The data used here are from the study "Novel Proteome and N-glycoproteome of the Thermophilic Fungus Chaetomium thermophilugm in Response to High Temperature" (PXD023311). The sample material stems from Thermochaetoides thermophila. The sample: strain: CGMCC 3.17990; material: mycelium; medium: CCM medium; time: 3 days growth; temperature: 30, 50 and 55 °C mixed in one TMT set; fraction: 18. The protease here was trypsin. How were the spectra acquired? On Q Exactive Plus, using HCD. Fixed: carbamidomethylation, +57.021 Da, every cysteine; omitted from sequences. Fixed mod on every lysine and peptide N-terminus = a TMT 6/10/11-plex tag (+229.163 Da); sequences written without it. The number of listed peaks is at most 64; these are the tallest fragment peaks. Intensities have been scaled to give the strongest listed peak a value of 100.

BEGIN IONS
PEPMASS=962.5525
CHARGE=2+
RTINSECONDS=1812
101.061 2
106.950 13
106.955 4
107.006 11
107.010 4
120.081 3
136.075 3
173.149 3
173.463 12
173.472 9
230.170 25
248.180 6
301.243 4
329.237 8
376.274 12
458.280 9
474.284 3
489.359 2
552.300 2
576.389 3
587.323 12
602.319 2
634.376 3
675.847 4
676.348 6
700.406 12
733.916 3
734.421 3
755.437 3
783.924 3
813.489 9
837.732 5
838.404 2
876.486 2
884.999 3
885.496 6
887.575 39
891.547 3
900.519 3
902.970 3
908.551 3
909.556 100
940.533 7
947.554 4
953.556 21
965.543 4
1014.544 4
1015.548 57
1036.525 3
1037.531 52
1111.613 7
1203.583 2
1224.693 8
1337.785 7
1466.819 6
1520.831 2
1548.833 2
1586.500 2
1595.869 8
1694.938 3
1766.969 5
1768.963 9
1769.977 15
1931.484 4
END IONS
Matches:
1) VEEIISDPTLSLK with a sodium ion in place of a proton (+21.982 Da) (unlocalised) - very likely
Protein: Ribosome-associated molecular chaperone SSB1 (SSB1, G0SCU5) | Protein positions: 554-566
Annotation: 230.170 = whole tag; 301.243 = a1; 329.237 = b1; 376.274 = y1; 458.280 = b2; 489.359 = y2; 576.389 = y3; 587.323 = b3; 700.406 = b4; 733.916 = y11^2; 734.421 = y11^2 M+1; 813.489 = b5; 887.575 = y6; 900.519 = b6; 953.556 = p-H2O^2; 1037.531 = b7; 1111.613 = y8; 1224.693 = y9; 1337.785 = y10; 1466.819 = y11; 1520.831 = a12; 1548.833 = b12; 1595.869 = y12